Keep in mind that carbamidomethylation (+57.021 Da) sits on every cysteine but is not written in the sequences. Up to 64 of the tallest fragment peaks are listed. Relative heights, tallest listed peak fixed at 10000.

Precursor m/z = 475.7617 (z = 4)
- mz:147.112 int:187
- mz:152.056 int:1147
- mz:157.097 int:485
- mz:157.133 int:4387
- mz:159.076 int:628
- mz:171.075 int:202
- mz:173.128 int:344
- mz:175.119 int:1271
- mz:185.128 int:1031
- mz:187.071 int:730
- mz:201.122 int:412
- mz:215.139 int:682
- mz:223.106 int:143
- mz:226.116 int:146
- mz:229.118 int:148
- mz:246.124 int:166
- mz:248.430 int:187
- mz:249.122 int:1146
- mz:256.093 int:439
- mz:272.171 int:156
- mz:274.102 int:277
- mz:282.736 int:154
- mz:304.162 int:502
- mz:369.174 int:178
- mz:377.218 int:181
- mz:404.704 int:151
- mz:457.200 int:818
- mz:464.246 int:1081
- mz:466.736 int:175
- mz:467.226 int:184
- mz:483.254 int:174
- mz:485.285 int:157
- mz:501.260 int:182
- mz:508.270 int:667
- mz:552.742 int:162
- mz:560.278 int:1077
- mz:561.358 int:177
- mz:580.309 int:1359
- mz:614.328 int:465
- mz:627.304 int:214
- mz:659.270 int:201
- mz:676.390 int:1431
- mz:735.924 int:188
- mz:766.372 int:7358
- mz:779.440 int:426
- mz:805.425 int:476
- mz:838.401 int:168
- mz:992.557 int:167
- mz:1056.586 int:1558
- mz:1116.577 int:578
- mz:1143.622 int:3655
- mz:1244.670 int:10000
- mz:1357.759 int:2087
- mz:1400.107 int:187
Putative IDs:
1) GVDASLITSSENVARRPK: 99%
Modifications: none; Chemical formula: C79H138N26O28; Calculated monoisotopic mass: 1899.0174 Da; Error: +0.2 ppm; Explained intensity: 39%; Taxon: Caenorhabditis elegans; Neutral mass: 1899.018 Da
Identified fragments: y(11) (1244.670); y(10) (1143.622); y(12) (1357.759); y(9) (1056.586); b(2) (157.097); y(11)-NH3(2+) (614.328); int(DAS-H2O) (256.093); y(14)(2+) (779.440); int(DAS) (274.102); y(13)(2+) (735.924); y(1) (147.112); y(8)(2+) (485.285)

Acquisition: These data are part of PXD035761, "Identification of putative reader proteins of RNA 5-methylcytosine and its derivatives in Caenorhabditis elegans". The sample originates from Caenorhabditis elegans. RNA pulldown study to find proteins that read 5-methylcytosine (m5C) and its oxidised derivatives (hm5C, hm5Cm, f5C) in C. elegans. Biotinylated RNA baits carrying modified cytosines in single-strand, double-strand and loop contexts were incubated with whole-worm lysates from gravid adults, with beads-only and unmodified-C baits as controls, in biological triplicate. Recorded for this sample: material: whole worm lysate, RNA bait pulldown; time: gravid adult; medium: NGM plates with E. coli HB101. Proteolysis was carried out with trypsin. MS/MS acquired on Q Exactive. Note that fragments of known charge are reported as if singly charged.